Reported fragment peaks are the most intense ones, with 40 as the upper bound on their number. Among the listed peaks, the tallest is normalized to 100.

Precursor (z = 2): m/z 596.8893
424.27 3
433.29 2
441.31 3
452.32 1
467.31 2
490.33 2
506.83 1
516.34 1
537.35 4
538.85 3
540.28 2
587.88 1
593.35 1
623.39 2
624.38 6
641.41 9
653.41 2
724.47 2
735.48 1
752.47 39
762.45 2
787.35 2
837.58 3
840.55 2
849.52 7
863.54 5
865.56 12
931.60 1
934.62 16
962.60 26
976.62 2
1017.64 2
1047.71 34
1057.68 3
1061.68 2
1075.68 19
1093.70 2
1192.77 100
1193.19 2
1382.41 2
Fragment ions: y4 441.31; y8 840.55; y10 +PR 1093.70; b5 537.35; b6 +S 624.38; b7 +K 752.47; b8 +P 849.52; b9 +I 962.60; b10 +I 1075.68; y10-NH3++ 538.85; b10-H2O 1057.68; a7 724.47; a9 934.62; a10 1047.71; prec-H2O++ 587.88; prec 1192.77; internal-KPII 452.32; internal-PRIASK 653.41
Peptide: VPRIASKPIIV
Conf.: 99%
Could also be: -
Chemical formula: C56H101N15O13
Theoretical neutral mass: 1191.7703 Da
Matched intensity: 82%
Cleavages seen: 8 of 10
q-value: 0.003
Source protein: Phosphatidylinositol-3,5-bisphosphate 3-phosphatase MTMR6 (MTMR6, Q9Y217)
Residues: 165-175
Order not shown by the fragments: P2-R3, I4-A5

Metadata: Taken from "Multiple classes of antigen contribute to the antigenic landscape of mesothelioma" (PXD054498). Sample origin: Homo sapiens. Sample details: material: pleural effusion cells; clinical group: epithelioid malignant pleural mesothelioma; extract: HLA class I peptides (W6/32 immunoprecipitation). Protease: none. Mass spectrometer: Bruker Daltonics timsTOF series.